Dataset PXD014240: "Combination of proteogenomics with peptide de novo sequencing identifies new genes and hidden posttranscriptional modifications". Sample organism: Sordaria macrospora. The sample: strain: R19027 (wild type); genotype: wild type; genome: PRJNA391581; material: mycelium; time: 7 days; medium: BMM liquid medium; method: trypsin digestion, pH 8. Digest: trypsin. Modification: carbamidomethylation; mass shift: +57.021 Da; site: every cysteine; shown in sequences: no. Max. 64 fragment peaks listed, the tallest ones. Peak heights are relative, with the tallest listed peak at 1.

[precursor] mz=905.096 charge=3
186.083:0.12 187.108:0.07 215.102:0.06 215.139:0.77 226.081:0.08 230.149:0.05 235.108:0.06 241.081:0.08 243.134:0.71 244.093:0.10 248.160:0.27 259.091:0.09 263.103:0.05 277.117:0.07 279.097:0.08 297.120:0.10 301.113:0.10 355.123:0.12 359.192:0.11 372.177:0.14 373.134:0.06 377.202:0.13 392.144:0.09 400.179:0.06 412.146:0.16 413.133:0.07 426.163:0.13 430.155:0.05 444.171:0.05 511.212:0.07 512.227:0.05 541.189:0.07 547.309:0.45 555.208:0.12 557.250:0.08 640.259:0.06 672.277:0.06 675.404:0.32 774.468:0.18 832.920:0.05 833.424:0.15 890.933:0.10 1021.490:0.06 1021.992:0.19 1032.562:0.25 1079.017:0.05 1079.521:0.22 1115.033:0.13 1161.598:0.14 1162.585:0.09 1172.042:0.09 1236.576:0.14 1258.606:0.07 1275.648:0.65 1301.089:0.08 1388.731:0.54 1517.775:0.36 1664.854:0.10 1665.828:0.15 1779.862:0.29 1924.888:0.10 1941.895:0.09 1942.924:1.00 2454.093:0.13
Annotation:
| m/z | ion |
|---|---|
| 248.16 | y2 +TK |
| 377.20 | y3 +E |
| 547.31 | y5 +GL |
| 675.40 | y6 +K |
| 774.47 | y7 +V |
| 1032.56 | y9 +EE |
| 1161.60 | y10 +E |
| 1275.65 | y11 +N |
| 1388.73 | y12 +L |
| 1517.78 | y13 +E |
| 1664.85 | y14 +F |
| 832.92 | y14++ |
| 1779.86 | y15 +D |
| 1942.92 | y16 +Y |
| 1021.49 | y17++ +V |
| 1079.02 | y18++ +D |
| 243.13 | b2 +IE |
| 372.18 | b3 +E |
| 557.25 | b5 +NA |
| 672.28 | b6 +D |
| 230.15 | y2-H2O |
| 359.19 | y3-H2O |
| 1258.61 | y11-NH3 |
| 1924.89 | y16-H2O |
| 2454.09 | y21-NH3 |
| 215.14 | a2 |
| 187.11 | int DV-CO |
| 215.10 | int DV |
| 226.08 | int EN-H2O |
| 235.11 | int DF-CO |
| 241.08 | int EE-H2O |
| 244.09 | int EN |
| 259.09 | int EE |
| 263.10 | int DF |
| 277.12 | int FE |
| 279.10 | int YD |
| 301.11 | int NAD |
| 355.12 | int EEN-H2O |
| 373.13 | int EEN |
| 392.14 | int DFE |
| 400.18 | int NADV |
| 426.16 | int YDF |
| 430.16 | int ENAD |
| 444.17 | int EENA |
| 555.21 | int YDFE |
Rank 1: IEENADVYDFELNEEEVKGLETK
Est. probability: 0.99
Other candidates: none
Modifications: none | Matched intensity: 80% | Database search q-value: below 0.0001 | Neutral mass: 2712.266 Da | Stretches of unproven order: I1-E2, N4-A5, G19-L20, T22-K23